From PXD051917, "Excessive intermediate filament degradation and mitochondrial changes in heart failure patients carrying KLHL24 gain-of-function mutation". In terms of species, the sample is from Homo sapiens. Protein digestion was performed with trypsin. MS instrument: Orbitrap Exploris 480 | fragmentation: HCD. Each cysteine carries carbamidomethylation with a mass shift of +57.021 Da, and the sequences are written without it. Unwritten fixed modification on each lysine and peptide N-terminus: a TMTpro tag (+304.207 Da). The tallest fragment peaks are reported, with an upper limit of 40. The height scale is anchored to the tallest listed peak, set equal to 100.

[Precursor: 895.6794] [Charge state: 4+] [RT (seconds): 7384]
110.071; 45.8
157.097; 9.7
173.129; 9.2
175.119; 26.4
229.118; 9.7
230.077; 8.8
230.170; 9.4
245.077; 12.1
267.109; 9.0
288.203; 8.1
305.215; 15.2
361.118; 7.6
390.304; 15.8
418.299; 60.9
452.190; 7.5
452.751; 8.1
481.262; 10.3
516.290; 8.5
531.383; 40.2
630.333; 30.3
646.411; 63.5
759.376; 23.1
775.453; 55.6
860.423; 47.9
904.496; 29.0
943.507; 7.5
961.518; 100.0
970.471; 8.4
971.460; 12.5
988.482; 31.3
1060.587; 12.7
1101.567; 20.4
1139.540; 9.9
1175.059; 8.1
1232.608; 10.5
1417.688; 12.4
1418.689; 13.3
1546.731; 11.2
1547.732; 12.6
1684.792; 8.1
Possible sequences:
1. IIDEEGVESINDMFHENAMLQTENNNLR - confident
Formula: C144[13C]7H240N40[15N]2O54S2
Calculated monoisotopic mass: 3578.6942 Da
Error: -1.6 ppm
Share of listed intensity explained: 93%
Bond coverage: 18 of 27
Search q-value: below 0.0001
Protein: Kinesin-like protein KIF21A (KIF21A, Q7Z4S6)
Precursor neutral mass: 3578.688 Da
Annotated peaks:
* 110.07 = immonium H
* 157.10 = GV internal
* 175.12 = y1
* 229.12 = ID internal
* 230.08 = ND internal
* 245.08 = DE internal
* 267.11 = HE internal
* 288.20 = y2
* 305.22 = whole tag
* 361.12 = NDM internal
* 390.30 = a1
* 418.30 = b1
* 452.19 = HENA internal
* 516.29 = y4
* 531.38 = b2
* 630.33 = y5
* 646.41 = b3
* 759.38 = y6
* 775.45 = b4
* 860.42 = y7
* 904.50 = b5
* 943.51 = b6-18
* 961.52 = b6
* 970.47 = y8-18
* 971.46 = y8-17
* 988.48 = y8
* 1060.59 = b7
* 1101.57 = y9
* 1232.61 = y10
* 1417.69 = y12
* 1418.69 = y12 iso1
* 1546.73 = y13
* 1547.73 = y13 iso1